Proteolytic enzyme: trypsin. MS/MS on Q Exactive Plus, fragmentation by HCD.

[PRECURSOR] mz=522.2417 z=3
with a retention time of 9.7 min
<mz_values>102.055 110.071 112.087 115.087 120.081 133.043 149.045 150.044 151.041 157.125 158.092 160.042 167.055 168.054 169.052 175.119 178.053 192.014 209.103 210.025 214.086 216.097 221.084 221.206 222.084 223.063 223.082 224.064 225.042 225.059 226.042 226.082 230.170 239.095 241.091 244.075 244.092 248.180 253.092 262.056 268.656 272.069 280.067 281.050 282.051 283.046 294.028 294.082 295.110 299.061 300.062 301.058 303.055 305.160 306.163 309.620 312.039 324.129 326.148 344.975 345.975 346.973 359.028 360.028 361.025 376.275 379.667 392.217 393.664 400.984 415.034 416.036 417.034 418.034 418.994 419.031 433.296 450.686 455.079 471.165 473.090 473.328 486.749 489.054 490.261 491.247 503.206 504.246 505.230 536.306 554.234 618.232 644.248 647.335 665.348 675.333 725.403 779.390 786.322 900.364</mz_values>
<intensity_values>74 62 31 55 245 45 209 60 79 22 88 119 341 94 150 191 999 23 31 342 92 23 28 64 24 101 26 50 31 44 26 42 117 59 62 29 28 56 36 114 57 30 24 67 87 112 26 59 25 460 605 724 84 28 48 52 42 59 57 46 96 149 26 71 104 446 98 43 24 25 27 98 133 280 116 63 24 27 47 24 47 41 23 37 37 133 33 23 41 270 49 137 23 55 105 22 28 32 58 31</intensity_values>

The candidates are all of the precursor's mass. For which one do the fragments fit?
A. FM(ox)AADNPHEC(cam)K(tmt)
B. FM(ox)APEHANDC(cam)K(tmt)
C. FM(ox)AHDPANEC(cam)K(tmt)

The answer is C.

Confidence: 99%
Identified fragments: y1 (376.28), y2 (536.31), imm F (120.08), b5 (618.23), tag ion (230.17), y3 (665.35), imm E (102.06), imm H (110.07), b7 (786.32), y2++ (268.66), y3-H2O (647.34), b5++ (309.62), b5-CH4SO (554.23), imm C(cam) (133.04), b4 (503.21), y4 (779.39), b8 (900.36), b8++ (450.69), b2 (295.11), b7++ (393.66)